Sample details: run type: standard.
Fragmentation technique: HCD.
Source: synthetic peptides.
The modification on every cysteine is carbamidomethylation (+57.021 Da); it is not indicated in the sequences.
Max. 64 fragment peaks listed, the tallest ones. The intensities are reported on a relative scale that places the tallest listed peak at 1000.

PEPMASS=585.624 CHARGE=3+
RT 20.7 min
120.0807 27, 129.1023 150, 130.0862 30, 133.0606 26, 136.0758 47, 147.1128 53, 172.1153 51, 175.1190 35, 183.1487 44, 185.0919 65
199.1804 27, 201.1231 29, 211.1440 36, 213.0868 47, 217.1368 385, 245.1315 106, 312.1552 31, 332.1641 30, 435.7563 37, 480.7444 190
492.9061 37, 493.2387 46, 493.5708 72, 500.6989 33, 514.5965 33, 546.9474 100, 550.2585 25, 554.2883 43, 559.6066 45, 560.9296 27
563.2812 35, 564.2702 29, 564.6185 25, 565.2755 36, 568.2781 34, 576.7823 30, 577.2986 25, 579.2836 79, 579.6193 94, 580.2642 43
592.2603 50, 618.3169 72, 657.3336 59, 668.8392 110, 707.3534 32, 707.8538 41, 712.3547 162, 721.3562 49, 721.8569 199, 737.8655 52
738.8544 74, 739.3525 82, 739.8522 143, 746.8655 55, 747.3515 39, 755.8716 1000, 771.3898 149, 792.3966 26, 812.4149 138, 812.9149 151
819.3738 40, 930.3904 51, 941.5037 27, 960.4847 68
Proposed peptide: MLSSTQNAGGSYQRVR (90%)
PTMs: none | Molecular formula: C71H119N25O25S | Share of listed intensity explained: 49% | Order not fixed by the main ion series: N7-V15
Labelled peaks:
m/z 136.0758: Imm-Y
m/z 175.1190: y1
m/z 201.1231: int LS
m/z 217.1368: a2
m/z 245.1315: b2
m/z 332.1641: b3
m/z 554.2883: y10++
m/z 579.6193: prec-H2O+++
m/z 618.3169: y11++
m/z 668.8392: y12++
m/z 712.3547: y13++
m/z 746.8655: y14-H2O++
m/z 747.3515: y14-NH3++
m/z 755.8716: y14++
m/z 812.4149: y15++
m/z 812.9149: y15++ isotope
m/z 930.3904: b10-NH3